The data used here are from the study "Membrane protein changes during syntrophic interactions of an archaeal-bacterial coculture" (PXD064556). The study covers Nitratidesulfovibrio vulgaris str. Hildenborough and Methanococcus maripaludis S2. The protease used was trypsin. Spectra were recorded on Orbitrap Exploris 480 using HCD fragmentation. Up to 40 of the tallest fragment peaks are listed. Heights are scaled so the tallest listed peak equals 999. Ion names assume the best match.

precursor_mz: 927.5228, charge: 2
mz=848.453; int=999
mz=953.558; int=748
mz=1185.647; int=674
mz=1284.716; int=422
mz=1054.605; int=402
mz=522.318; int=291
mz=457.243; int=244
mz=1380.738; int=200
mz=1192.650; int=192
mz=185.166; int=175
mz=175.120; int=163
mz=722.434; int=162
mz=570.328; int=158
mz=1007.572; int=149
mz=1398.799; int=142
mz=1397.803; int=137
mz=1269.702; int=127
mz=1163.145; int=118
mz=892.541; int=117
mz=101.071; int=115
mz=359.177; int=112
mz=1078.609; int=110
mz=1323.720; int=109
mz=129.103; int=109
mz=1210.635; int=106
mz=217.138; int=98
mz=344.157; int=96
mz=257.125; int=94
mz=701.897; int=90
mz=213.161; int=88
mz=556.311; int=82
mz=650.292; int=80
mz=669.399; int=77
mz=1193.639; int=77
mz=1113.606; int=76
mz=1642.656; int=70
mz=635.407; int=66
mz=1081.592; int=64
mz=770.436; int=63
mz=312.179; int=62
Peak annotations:
ion	m/z
y1	175.120
y8	953.558
y9	1054.605
y10	1185.647
y11	1284.716
y12	1397.803
b4	457.243
b5	570.328
b6	669.399
int. LV-CO	185.166
int. LV	213.161
int. QQ	257.125
int. SQQ	344.157
immonium Q	101.071
y12 13C	1398.799
Leading candidate: LSQQLVMTPQLQQAIR (good, 90%)
Modifications: none
Formula: C80H140N24O24S
Monoisotopic mass: 1853.0193 Da
Intensity explained: 50%
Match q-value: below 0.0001
Source protein: RNA polymerase sigma-54 factor (rpoN, Q72BK7)
Observed mass: 1853.031 Da
Order not shown by the fragments: L1-Q4, P9-I15